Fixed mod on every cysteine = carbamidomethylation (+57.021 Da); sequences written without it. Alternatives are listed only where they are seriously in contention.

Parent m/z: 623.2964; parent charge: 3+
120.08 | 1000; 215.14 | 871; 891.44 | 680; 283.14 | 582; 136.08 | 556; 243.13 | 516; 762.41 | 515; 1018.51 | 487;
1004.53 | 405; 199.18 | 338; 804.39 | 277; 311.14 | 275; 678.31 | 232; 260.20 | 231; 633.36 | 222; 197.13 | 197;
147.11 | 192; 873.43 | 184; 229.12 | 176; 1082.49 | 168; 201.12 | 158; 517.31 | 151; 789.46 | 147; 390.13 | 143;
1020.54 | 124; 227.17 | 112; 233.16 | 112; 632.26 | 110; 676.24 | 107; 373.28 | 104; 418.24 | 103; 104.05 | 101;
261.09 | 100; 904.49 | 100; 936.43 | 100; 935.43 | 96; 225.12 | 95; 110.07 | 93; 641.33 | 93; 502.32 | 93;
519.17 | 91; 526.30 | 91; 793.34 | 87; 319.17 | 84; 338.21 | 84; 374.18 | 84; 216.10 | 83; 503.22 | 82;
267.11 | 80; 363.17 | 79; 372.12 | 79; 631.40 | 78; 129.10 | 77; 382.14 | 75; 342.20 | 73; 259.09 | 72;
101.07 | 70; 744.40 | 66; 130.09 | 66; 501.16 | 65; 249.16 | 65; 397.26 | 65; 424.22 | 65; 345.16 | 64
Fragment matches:
101.07,Imm-Q
104.05,Imm-M
110.07,Imm-H
120.08,Imm-F
129.10,y1-H2O+
130.09,y1-NH3+
136.08,Imm-Y
147.11,y1+
260.20,y2+
283.14,a2+
311.14,b2+
345.16,int. FSQ-H2O
363.17,int. FSQ
382.14,int. DEH
397.26,y3+
424.22,b3+
526.30,y4+
641.33,y5+
804.39,y6+
935.43,y7+
936.43,y7+ iso1
1082.49,y8+
Sequence: FYIFSQFMYDEHIK (99%)
PTMs: none | Elemental formula: C91H122N18O23S | Calculated monoisotopic mass: 1866.8651 Da | Precursor error: +1.2 ppm | Bond coverage: 10 of 13 | Order taken from the database: F1-Y2, F4-Q6

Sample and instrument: Sample conditions: material: cells. Proteins were cut into peptides with trypsin. The measurements were made on Orbitrap Fusion Lumos.